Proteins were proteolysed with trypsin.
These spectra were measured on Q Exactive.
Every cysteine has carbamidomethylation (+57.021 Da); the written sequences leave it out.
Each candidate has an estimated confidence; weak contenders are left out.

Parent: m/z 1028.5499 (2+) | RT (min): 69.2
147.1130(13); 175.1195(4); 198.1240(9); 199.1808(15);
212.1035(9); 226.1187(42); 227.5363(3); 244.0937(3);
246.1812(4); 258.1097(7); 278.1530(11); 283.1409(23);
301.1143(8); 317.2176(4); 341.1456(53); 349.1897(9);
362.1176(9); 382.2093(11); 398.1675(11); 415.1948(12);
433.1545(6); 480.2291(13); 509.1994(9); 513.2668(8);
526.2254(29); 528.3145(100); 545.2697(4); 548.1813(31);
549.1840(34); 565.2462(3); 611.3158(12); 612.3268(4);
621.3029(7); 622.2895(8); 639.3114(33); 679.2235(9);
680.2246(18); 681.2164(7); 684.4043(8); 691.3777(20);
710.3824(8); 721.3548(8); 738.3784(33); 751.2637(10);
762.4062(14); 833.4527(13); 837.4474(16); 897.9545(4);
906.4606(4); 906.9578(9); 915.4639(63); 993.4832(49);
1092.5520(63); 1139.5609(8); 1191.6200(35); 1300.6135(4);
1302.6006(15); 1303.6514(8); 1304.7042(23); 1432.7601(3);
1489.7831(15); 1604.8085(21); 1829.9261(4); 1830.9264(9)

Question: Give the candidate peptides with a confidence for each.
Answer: LIPQDGQLVVCAAYPNAVK 99%

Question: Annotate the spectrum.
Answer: 147.1130 [y(1)], 198.1240 [internal-PQ-CO], 199.1808 [a(2)], 212.1035 [internal-PN], 226.1187 [internal-PQ], 244.0937 [internal-QD], 246.1812 [y(2)], 283.1409 [internal-PNA], 301.1143 [internal-QDG], 317.2176 [y(3)], 341.1456 [internal-PQD], 382.2093 [internal-PNAV], 398.1675 [internal-PQDG], 526.2254 [internal-PQDGQ], 528.3145 [y(5)], 639.3114 [internal-PQDGQL], 691.3777 [y(6)], 833.4527 [y(8)], 906.4606 [y(17)-H2O++], 906.9578 [y(17)-NH3++], 915.4639 [y(17)++], 993.4832 [y(9)], 1092.5520 [y(10)], 1191.6200 [y(11)], 1304.7042 [y(12)], 1432.7601 [y(13)], 1489.7831 [y(14)], 1604.8085 [y(15)], 1829.9261 [y(17)]

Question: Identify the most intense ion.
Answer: Ion: y(5). m/z: 528.3145. Corresponds to the last 5 residues (PNAVK), charge 1+.

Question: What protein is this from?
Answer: UDP-N-acetylmuramate:L-alanyl-gamma-D-glutamyl-meso-diaminopimelate ligase (mpl, Q1DB17), residues 212 to 230.

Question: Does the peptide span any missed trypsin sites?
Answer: No missed cleavages.